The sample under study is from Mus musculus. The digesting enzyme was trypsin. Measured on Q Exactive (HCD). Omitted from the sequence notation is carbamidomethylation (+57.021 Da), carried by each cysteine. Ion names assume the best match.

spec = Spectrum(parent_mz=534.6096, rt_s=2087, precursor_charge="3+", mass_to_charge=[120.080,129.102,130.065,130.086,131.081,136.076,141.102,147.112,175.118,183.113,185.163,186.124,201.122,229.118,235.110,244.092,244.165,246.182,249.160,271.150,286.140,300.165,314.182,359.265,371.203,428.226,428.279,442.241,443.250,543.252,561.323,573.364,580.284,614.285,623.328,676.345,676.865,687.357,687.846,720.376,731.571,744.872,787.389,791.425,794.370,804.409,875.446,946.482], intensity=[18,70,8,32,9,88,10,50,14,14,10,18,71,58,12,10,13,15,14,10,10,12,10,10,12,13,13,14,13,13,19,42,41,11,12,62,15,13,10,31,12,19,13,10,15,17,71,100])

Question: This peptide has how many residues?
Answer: Length: 15 residues.

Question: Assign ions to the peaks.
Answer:
147.112 y1+
246.182 y2+
359.265 y3+
561.323 y5+
676.345 y6+
804.409 y7+
875.446 y8+
946.482 y9+
623.328 y11++
687.357 y13++
744.872 y14++
229.118 b2+
286.140 b3+
129.102 y1-H2O+
130.086 y1-NH3+
787.389 y7-NH3+
201.122 a2+
244.092 internal QD
300.165 internal GK(gg)
314.182 internal K(gg)A
371.203 internal AGK(gg)
428.226 internal GAGK(gg)
442.241 internal AGK(gg)A

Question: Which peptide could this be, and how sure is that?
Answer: IDGAGK(gg)AAQDSDLVK
Reliability: very strong, 99%